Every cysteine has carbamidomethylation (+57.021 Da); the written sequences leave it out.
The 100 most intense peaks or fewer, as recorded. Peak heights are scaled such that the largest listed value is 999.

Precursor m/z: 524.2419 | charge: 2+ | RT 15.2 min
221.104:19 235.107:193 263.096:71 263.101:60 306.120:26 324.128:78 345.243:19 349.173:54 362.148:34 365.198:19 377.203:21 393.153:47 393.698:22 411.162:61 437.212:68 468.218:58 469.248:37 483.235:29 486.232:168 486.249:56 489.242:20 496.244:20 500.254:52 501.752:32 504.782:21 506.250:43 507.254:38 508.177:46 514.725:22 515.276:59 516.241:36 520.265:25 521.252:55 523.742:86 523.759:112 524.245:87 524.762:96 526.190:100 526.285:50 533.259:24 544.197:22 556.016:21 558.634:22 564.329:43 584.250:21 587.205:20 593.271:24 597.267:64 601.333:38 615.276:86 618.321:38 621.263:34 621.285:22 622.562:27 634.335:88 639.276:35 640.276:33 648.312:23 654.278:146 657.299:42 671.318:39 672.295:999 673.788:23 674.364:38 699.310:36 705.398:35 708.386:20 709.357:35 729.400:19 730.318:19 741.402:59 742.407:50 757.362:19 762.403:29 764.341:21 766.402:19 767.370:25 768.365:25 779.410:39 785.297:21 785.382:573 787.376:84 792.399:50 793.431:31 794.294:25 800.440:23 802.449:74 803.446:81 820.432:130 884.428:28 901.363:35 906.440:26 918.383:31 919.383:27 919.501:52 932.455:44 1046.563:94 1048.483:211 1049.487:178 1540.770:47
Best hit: DFIGEHSDK
Match probability: 0.99
Alternatives: n/a
Monoisotopic mass: 1046.4669 Da
Explained intensity: 45%
Stretches of unproven order: S7-D8
Fragment assignments: 349.17 = y3+ | 486.23 = y4+ | 615.28 = y5+ | 672.30 = y6+ | 785.38 = y7+ | 932.46 = y8+ | 263.10 = b2+ | 699.31 = b6+ | 901.36 = b8+ | 468.22 = y4-H2O+ | 597.27 = y5-H2O+ | 654.28 = y6-H2O+ | 767.37 = y7-H2O+ | 235.11 = a2+ | 671.32 = a6+ | 524.25 = precursor++ | 306.12 = int GEH-H2O | 324.13 = int GEH | 411.16 = int GEHS | 437.21 = int IGEH

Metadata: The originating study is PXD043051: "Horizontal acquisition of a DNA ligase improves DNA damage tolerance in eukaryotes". The analysed material came from Adineta vaga. Sample details: material: whole animal soluble protein extract. Digested with trypsin. Instrument | timsTOF Pro.